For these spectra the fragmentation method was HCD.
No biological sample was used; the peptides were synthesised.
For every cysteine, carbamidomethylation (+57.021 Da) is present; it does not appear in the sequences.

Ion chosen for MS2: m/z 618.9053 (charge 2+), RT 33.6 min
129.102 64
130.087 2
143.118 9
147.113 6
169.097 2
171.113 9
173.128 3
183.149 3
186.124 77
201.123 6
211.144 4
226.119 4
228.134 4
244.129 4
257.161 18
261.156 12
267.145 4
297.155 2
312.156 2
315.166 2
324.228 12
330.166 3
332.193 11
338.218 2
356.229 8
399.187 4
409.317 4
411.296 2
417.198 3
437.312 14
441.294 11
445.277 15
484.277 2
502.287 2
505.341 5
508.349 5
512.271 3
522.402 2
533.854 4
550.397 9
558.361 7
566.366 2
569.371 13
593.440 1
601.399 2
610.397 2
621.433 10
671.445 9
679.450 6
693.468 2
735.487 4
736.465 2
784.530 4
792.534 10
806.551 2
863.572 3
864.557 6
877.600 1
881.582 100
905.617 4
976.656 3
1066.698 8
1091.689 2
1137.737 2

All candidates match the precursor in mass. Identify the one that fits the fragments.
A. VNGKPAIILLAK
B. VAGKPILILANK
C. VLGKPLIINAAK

Option B, VAGKPILILANK. Matching b and y ions: 3 for A, 22 for B and 3 for C.

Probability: 99%
Interpreted peaks: 147.11 y1 | 261.16 y2 | 332.19 y3 | 445.28 y4 | 558.36 y5 | 671.45 y6 | 784.53 y7 | 881.58 y8 | 441.29 y8++ | 505.34 y9++ | 1066.70 y10 | 533.85 y10++ | 1137.74 y11 | 569.37 y11++ | 171.11 b2 | 228.13 b3 | 356.23 b4 | 566.37 b6 | 679.45 b7 | 792.53 b8 | 905.62 b9 | 976.66 b10 | 129.10 y1-H2O | 130.09 y1-NH3 | 244.13 y2-NH3 | 315.17 y3-NH3 | 864.56 y8-NH3 | 338.22 b4-H2O | 143.12 a2 | 610.40 p-NH3++ | 183.15 internal-PI-CO | 186.12 internal-GK | 211.14 internal-PI | 257.16 internal-AGK | 324.23 internal-PIL | 411.30 internal-LILA | 437.31 internal-PILI | 550.40 internal-PILIL | 621.43 internal-PILILA